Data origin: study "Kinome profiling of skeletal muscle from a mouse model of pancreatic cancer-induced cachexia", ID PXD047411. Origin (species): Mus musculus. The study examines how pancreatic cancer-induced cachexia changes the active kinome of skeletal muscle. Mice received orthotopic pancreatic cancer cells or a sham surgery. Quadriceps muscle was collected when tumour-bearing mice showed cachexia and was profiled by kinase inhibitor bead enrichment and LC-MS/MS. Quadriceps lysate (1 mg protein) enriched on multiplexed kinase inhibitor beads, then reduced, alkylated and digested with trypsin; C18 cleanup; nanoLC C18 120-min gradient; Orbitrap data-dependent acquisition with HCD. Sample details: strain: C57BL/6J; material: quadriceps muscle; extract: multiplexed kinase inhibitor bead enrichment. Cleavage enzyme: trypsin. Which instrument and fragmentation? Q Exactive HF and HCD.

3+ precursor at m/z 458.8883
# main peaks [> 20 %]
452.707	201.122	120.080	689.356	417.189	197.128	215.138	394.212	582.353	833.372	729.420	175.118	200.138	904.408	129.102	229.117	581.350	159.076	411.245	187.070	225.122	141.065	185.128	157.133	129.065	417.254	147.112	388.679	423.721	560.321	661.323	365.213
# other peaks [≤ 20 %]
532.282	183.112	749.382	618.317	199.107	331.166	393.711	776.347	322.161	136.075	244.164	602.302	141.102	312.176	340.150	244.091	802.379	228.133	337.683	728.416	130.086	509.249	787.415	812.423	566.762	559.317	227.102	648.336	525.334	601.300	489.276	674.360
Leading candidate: ELDIAGDEDNRK
Chance of being right: 99%
PTMs: none | Formula: C55H91N17O24 | Precursor mass error: +0.6 ppm | Matched intensity: 34% | Cleavages seen: 9 of 11 | From protein: SH3 domain-binding glutamic acid-rich protein (Sh3bgr, Q9WUZ7) | Observed mass: 1373.643 Da | Order taken from the database: E1-L2, N10-R11
Fragment annotation: {"129.10": "y1-H2O", "130.09": "y1-NH3", "147.11": "y1", "215.14": "a2", "225.12": "b2-H2O", "244.09": "internal AGD", "322.16": "y5-H2O 2+", "331.17": "y5 2+", "340.15": "b3-H2O", "388.68": "y6 2+", "417.19": "y7 2+", "417.25": "y3", "452.71": "y8 2+", "509.25": "y9 2+", "532.28": "y4", "566.76": "y10 2+", "661.32": "y5", "776.35": "y6", "833.37": "y7", "904.41": "y8"}